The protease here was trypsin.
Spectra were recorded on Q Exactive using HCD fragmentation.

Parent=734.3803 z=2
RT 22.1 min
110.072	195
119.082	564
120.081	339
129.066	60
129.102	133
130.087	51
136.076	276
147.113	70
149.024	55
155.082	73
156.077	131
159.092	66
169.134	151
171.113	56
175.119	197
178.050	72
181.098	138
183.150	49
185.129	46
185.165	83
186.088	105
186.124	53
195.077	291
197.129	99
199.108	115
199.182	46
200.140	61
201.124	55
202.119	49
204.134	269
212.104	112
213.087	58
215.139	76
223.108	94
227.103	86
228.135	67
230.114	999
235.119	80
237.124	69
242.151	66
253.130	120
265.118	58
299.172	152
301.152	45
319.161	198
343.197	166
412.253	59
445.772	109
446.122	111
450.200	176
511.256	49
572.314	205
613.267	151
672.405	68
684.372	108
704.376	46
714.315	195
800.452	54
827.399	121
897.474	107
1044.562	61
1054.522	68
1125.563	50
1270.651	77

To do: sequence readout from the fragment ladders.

The 2+ precursor at m/z 734.3803 corresponds to a neutral mass of 1466.746 Da.

Here is the y series, read from the C-terminus and starting from water plus a proton (19.018):
y1 147.113: +128.095 = K
y2 204.134: +57.021 = G
y3 319.161: +115.027 = D
y4 450.200: +131.039 = M
y5 613.267: +163.067 = Y
y6 714.315: +101.048 = T
y7 827.399: +113.084 = L/I
y9 1054.522: +227.123 = a gap, perhaps A + R, or L/I + N, or Q + V
y10 1125.563: +71.041 = A
Final y -> MH+: 342.19 = a gap, perhaps R + W

b ladder, read from the N-terminal end, beginning with a proton (1.007):
b2 230.114: +229.107 = a gap, perhaps Q + T
b3 343.197: +113.083 = L/I

From these steps alone: [gap 229.107]LA[gap 227.123]LTYMDGK. I and L are not distinguished.

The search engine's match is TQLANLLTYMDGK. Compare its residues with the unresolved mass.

TQ accounts for the 229.107 gap (calc. 229.106).
NL accounts for the 227.123 gap (calc. 227.127).
Total: 1466.744 Da calculated, 1466.746 Da from the precursor.

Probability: 99%
Annotation: 147.11 [y(1)], 204.13 [y(2)], 319.16 [y(3)], 450.20 [y(4)], 613.27 [y(5)], 714.32 [y(6)], 827.40 [y(7)], 1054.52 [y(9)], 1125.56 [y(10)], 230.11 [b(2)], 343.20 [b(3)], 129.10 [y(1)-H2O], 130.09 [y(1)-NH3], 186.12 [y(2)-H2O], 301.15 [y(3)-H2O], 212.10 [b(2)-H2O], 213.09 [b(2)-NH3], 511.26 [b(5)-NH3], 202.12 [a(2)], 299.17 [LAN internal], 412.25 [LANL internal], 136.08 [imm. Y]